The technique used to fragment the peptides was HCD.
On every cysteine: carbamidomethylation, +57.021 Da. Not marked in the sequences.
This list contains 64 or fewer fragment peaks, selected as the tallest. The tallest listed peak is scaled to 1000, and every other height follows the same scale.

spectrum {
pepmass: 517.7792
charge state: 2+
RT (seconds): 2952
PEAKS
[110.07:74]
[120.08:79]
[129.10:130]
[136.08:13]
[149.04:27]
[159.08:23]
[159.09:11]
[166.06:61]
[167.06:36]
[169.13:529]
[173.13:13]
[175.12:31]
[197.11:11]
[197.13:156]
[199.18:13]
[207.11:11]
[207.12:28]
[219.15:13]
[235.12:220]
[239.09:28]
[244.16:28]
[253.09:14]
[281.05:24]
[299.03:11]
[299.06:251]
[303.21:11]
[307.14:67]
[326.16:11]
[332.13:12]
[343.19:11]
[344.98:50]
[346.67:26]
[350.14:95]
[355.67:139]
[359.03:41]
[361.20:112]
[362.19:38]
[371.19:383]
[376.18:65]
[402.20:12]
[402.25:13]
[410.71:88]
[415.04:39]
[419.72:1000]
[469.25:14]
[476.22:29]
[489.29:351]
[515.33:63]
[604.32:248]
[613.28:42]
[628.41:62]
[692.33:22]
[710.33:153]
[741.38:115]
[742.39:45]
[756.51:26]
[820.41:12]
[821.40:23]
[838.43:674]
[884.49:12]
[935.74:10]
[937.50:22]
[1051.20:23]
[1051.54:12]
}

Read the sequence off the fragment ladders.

Since the precursor at m/z 517.7792 has charge 2+, its neutral mass is 1033.544 Da.

y series, C-terminal residue first, counted from water plus a proton (19.018):
y2 303.21: +284.19 = a gap, perhaps K + R
y3 489.29: +186.08 = W
y4 604.32: +115.03 = D
y5 741.38: +137.06 = H
y6 838.43: +97.05 = P
y7 937.50: +99.07 = V
From the last y ion to the intact peptide (MH+): 97.05 = P

Sequence with mass gaps: PVPHDW[284.19 Da].

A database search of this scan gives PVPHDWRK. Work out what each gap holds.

The gap of 284.19 is RK, calculated 284.196.
Whole peptide: calculated 1033.546 Da, measured 1033.544.

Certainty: 0.99
Marked peaks: imm(H) 110.07, y1-18 129.10, imm(W) 159.09, a2 169.13, b2 197.13, int(PH-28) 207.12, int(PH) 235.12, int(HD) 253.09, y2 303.21, int(WR) 343.19, int(PHD) 350.14, y5-18(2+) 362.19, y5(2+) 371.19, y6-18(2+) 410.71, y6(2+) 419.72, y7(2+) 469.25, y3 489.29, y4 604.32, int(PHDWR) 692.33, y5 741.38, y6-18 820.41, y6-17 821.40, y6 838.43, y7 937.50